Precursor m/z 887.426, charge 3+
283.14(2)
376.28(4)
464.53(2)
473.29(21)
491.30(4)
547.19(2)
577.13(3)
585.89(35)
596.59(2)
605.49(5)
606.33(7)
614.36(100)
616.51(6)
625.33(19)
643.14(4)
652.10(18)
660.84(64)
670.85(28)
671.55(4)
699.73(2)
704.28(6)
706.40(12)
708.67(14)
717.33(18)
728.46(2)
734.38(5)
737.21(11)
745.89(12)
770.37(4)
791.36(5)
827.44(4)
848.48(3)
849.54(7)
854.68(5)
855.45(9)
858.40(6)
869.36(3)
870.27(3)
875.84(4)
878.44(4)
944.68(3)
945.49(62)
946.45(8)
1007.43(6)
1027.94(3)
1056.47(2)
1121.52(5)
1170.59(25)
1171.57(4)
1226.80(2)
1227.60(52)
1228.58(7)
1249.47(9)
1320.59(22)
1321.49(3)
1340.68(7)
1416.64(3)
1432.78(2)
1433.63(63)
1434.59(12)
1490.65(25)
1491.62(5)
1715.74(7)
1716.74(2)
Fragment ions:
- y1, 376.28
- y2-H2O or y6++, 473.29
- y2, 491.30
- y8++, 585.89
- y3, 606.33
- y9++, 614.36
- b10++, 625.33
- b11-H2O++, 652.10
- b11++, 660.84
- y10++, 670.85
- b5, 704.28
- y11++, 706.40
- b12-H2O++ or b12-NH3++, 708.67
- b12++ or y4-NH3, 717.33
- y4, 734.38
- b13-H2O++ or b13-NH3++, 737.21
- b13++, 745.89
- y12++, 770.37
- b6, 791.36
- y13++, 827.44
- y5, 848.48
- b15-H2O++, 849.54
- b15++, 858.40
- b7, 878.44
- y6, 945.49
- y6 13C, 946.45
- b8, 1007.43
- b9, 1121.52
- y8, 1170.59
- y8 13C, 1171.57
- y9, 1227.60
- y9 13C, 1228.58
- b10, 1249.47
- b11, 1320.59
- b11 13C, 1321.49
- y10, 1340.68
- b12-NH3, 1416.64
- b12, 1433.63
- b12 13C, 1434.59
- b13, 1490.65
- b13 13C, 1491.62
- b15, 1715.74
- b15 13C, 1716.74
Top candidate: (tmt)-GMNGDSSENQALGPQPNQDDK(tmt)
Confidence in the match: confident
PTMs: a TMT 6/10/11-plex tag on the N-terminus and a TMT 6/10/11-plex tag on K21
Formula: C102[13C]8H176N30[15N]2O42S
Protein match: Beta/gamma crystallin domain-containing protein 1 (CRYBG1, Q9Y4K1)
Organism: Homo sapiens
Order not shown by the fragments: G1-D5, P14-Q15

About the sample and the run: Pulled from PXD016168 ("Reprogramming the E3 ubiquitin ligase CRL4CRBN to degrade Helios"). The sample comes from Homo sapiens. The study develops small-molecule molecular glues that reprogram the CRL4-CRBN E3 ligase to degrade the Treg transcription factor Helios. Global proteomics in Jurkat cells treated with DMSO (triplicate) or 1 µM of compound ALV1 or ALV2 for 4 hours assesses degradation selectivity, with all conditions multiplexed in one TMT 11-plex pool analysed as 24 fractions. Enzymatic digestion was performed using trypsin. Acquired on Orbitrap Fusion Lumos with CID. Expect fragment mass errors of up to 0.5 m/z.